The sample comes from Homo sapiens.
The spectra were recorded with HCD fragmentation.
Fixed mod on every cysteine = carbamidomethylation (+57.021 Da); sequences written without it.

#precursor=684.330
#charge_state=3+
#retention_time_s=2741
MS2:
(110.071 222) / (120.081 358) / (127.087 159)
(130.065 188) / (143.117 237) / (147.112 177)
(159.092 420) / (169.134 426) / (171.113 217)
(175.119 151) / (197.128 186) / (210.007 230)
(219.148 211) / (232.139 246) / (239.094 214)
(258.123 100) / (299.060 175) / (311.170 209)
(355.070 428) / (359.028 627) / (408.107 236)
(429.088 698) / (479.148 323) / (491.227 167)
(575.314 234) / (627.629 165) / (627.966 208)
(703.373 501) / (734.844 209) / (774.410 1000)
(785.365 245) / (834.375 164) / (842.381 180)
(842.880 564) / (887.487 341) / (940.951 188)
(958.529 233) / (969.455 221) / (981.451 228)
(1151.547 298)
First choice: IGPVN(deam)TWMGLHDQNGPWK
Est. probability: 90%
Modified residues: deamidation on N5
Chemical formula: C93H135N25O26S
Calculated monoisotopic mass: 2049.9731 Da
Explained intensity: 34%
Cleavages seen: 8 of 17
Taxon: Homo sapiens
Neutral mass: 2049.968 Da
Interpreted peaks: 110.071 immonium H | 143.117 a2 | 147.112 y1 | 159.092 immonium W | 171.113 b2 | 491.227 y8^2+ | 627.629 y16^3+ | 627.966 y16^3+ M+1 | 734.844 y12^2+ | 785.365 y13^2+ | 834.375 y14-17^2+ | 842.880 y14^2+ | 940.951 y16^2+ | 969.455 y17^2+ | 981.451 y8 | 1151.547 y10